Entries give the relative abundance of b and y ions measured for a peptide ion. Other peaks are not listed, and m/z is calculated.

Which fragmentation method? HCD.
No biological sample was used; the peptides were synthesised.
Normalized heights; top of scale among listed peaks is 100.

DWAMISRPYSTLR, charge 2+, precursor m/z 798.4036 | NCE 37
175.119 (86) y1
288.203 (11) y2
302.114 (47) b2
373.151 (67) b3
504.191 (9) b4
612.332 (5) y10^2+
647.850 (7) y11^2+
736.399 (42) y6
740.890 (100) y12^2+
860.408 (6) b7

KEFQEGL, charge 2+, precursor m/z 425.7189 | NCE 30
132.102 (100) y1
189.123 (88) y2
258.145 (12) b2
267.140 (13) b4^2+
318.166 (7) y3
331.661 (15) b5^2+
360.172 (4) b6^2+
405.213 (19) b3
446.225 (3) y4
533.272 (40) b4
593.293 (2) y5
662.314 (25) b5
719.336 (49) b6

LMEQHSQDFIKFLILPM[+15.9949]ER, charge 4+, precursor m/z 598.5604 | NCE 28
175.119 (5) y1
245.132 (9) b2
274.628 (35) y4^2+
331.171 (5) y5^2+
451.197 (4) y3
539.941 (4) b13^3+
548.250 (100) y4
581.836 (6) y9^2+
661.334 (21) y5
716.370 (27) y17^3+
752.866 (8) b12^2+
760.050 (25) y18^3+
774.418 (20) y6
809.408 (22) b13^2+
865.950 (18) b14^2+
887.502 (6) y7
922.492 (6) b15^2+
1034.570 (5) y8
1116.478 (6) b9
1229.562 (9) b10

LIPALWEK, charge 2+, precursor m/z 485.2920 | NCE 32
147.113 (7) y1
227.175 (15) b2
276.155 (6) y2
372.208 (100) y6^2+
428.750 (1) y7^2+
462.235 (19) y3
575.319 (22) y4
646.356 (26) y5
743.409 (75) y6
856.493 (1) y7

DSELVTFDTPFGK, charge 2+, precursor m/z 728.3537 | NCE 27
147.113 (1) y1
203.066 (8) b2
204.134 (5) y2
332.109 (45) b3
351.203 (2) y3
445.193 (42) b4
448.255 (27) y4
456.727 (1) y8^2+
506.261 (1) y9^2+
544.261 (12) b5
549.303 (13) y5
645.309 (4) b6
664.330 (13) y6
792.377 (1) b7
811.398 (24) y7
912.446 (100) y8
1008.452 (1) b9
1011.515 (53) y9
1124.599 (15) y10
1253.641 (2) y11

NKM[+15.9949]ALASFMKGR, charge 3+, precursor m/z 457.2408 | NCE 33
175.119 (22) y1
180.621 (4) y3^2+
232.140 (34) y2
243.145 (16) b2
246.142 (13) y4^2+
287.655 (2) b5^2+
319.676 (26) y5^2+
323.173 (2) b6^2+
360.235 (75) y3
363.192 (29) y6^2+
366.689 (2) b7^2+
390.181 (3) b3
398.710 (28) y7^2+
440.223 (5) b8^2+
455.252 (20) y8^2+
461.218 (21) b4
490.771 (31) y9^2+
491.276 (100) y4
564.289 (24) y10^2+
574.302 (19) b5
638.344 (44) y5
645.339 (4) b6
725.376 (58) y6
732.371 (5) b7
796.413 (59) y7
909.497 (14) y8
980.535 (5) y9

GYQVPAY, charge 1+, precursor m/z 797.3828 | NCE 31
182.081 (1) y1
221.092 (13) b2
253.118 (4) y2
349.151 (100) b3
350.171 (83) y3
448.219 (21) b4
449.239 (9) y4
545.272 (2) b5
616.309 (2) b6

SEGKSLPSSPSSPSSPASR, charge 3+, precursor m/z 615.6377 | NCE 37
175.119 (9) y1
215.624 (4) y4^2+
217.082 (10) b2
245.119 (2) b5^2+
262.151 (1) y2
274.103 (3) b3
333.188 (3) y3
351.182 (16) y7^2+
394.698 (3) y8^2+
402.198 (3) b4
430.241 (22) y4
486.741 (5) y10^2+
489.230 (6) b5
517.273 (20) y5
602.314 (20) b6
604.305 (34) y6
699.367 (3) b7
701.358 (100) y7
786.399 (4) b8
786.405 (4) y16^2+
788.390 (31) y8
873.431 (12) b9
875.422 (32) y9
972.474 (20) y10
1057.516 (2) b11
1059.506 (2) y11
1144.548 (1) b12
1146.539 (3) y12
1243.591 (2) y13

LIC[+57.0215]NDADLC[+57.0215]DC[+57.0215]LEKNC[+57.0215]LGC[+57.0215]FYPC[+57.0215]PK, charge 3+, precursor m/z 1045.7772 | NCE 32
147.113 (6) y1
227.175 (20) b2
244.166 (67) y2
387.206 (10) b3
404.196 (15) y3
501.249 (100) y4
571.262 (3) y9^2+
616.276 (2) b5
664.312 (23) y5
772.346 (8) y12^2+
802.340 (4) b7
811.381 (8) y6
836.868 (2) y13^2+
893.410 (2) y14^2+
971.411 (7) y7
973.425 (6) y15^2+
1028.433 (28) y8
1030.938 (4) y16^2+
1110.954 (8) y17^2+
1141.517 (8) y9
1167.496 (7) y18^2+
1225.009 (5) y19^2+
1260.528 (8) y20^2+
1301.548 (12) y10
1318.041 (4) y21^2+
1375.063 (4) y22^2+
1415.590 (14) y11
1455.078 (4) y23^2+
1543.685 (7) y12
1672.728 (5) y13
1785.812 (1) y14

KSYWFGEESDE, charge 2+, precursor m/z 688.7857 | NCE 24
148.060 (69) y1
216.134 (5) b2
263.087 (100) y2
350.119 (26) y3
379.198 (13) b3
449.708 (2) b7^2+
479.162 (18) y4
514.230 (5) b8^2+
565.277 (45) b4
608.205 (3) y5
615.259 (11) b10^2+
665.226 (31) y6
712.345 (53) b5
769.367 (9) b6
812.294 (29) y7
898.409 (31) b7
998.374 (8) y8
1027.452 (33) b8
1161.437 (2) y9
1229.511 (36) b10

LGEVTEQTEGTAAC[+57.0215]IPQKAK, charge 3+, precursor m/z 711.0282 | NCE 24
147.113 (2) y1
171.113 (16) b2
218.150 (2) y2
286.182 (2) y5^2+
300.155 (39) b3
346.245 (2) y3
399.224 (16) b4
422.739 (1) y7^2+
458.258 (1) y8^2+
474.303 (1) y4
493.776 (2) y9^2+
500.271 (5) b5
571.356 (16) y5
572.811 (6) y11^2+
629.314 (2) b6
637.332 (4) y12^2+
684.440 (2) y6
687.856 (16) y13^2+
751.885 (20) y14^2+
757.373 (2) b7
816.406 (33) y15^2+
844.471 (5) y7
858.420 (7) b8
866.930 (100) y16^2+
915.508 (5) y8
916.465 (37) y17^2+
980.986 (10) y18^2+
986.545 (3) y9
987.463 (1) b9
1009.497 (32) y19^2+
1144.614 (3) y11
1447.637 (1) b14

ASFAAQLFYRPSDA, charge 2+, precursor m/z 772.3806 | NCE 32
159.076 (5) b2
205.082 (2) y2
292.114 (3) y3
306.145 (38) b3
377.182 (35) b4
389.167 (34) y4
448.219 (14) b5
545.268 (42) y5
576.278 (7) b6
689.362 (7) b7
708.331 (51) y6
836.430 (2) b8
855.400 (100) y7
968.484 (80) y8
1096.542 (66) y9
1155.595 (21) b10
1167.579 (62) y10
1238.616 (25) y11
1385.685 (3) y12

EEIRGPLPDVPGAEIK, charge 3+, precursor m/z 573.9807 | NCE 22
147.113 (1) y1
259.092 (1) b2
260.197 (4) y2
307.679 (53) y6^2+
357.213 (3) y7^2+
398.222 (5) b7^2+
446.748 (5) b8^2+
463.253 (90) y9^2+
504.261 (11) b9^2+
517.298 (8) y5
553.796 (21) b10^2+
614.351 (100) y6
674.883 (3) y13^2+
713.419 (6) y7
731.425 (10) y14^2+
795.436 (30) b7
828.446 (12) y8
925.499 (33) y9
1007.516 (13) b9
1106.584 (11) b10

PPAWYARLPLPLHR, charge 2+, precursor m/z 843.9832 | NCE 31
175.119 (100) y1
266.150 (8) b3
312.178 (6) y2
522.315 (12) y4
615.293 (8) b5
618.372 (5) y10^2+
711.412 (8) y11^2+
732.452 (21) y6
756.927 (8) b13^2+
795.457 (14) y13^2+
842.431 (15) b7
845.536 (10) y7
1165.652 (13) b10
1375.788 (10) b12
1512.847 (30) b13